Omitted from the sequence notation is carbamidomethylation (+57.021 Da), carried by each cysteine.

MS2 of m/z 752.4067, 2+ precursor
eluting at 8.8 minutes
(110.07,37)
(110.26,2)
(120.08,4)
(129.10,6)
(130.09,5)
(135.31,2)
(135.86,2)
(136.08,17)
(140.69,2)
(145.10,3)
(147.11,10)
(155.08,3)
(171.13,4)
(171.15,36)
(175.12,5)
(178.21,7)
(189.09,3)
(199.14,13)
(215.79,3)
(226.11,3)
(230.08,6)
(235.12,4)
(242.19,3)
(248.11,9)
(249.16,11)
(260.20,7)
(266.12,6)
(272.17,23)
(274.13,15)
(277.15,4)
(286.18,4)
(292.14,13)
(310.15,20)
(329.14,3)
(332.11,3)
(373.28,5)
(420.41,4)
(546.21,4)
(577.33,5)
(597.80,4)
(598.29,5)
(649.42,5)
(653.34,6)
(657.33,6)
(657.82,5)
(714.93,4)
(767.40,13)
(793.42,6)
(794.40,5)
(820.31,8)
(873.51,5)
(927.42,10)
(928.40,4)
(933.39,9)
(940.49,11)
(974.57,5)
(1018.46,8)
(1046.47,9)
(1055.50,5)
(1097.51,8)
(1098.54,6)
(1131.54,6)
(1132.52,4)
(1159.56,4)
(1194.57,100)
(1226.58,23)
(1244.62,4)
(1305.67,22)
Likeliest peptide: VVSEDTSHYILIK (99%)
Modified residues: none
Chemical formula: C68H110N16O22
Calculated monoisotopic mass: 1502.7981 Da
Explained intensity: 32%
Bonds covered: 9 of 12
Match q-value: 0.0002
Residues the ladder does not order: E4-D5, S7-H8
Matched peaks: H immonium at 110.07 | a2 at 171.15 | y11 at 1305.67 | Y immonium at 136.08 | b2 at 199.14 | y1 at 147.11 | b9 at 1018.46 | y2 at 260.20 | y11^2 at 653.34 | b10 at 1131.54 | y1-H2O at 129.10 | y3 at 373.28 | y8 at 974.57 | y5 at 649.42 | y1-NH3 at 130.09 | y7 at 873.51 | b11 at 1244.62 | b3 at 286.18

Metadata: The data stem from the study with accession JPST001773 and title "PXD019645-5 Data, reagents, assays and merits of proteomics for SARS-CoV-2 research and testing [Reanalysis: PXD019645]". Cleaved with trypsin. Acquisition was done on Orbitrap Fusion Lumos.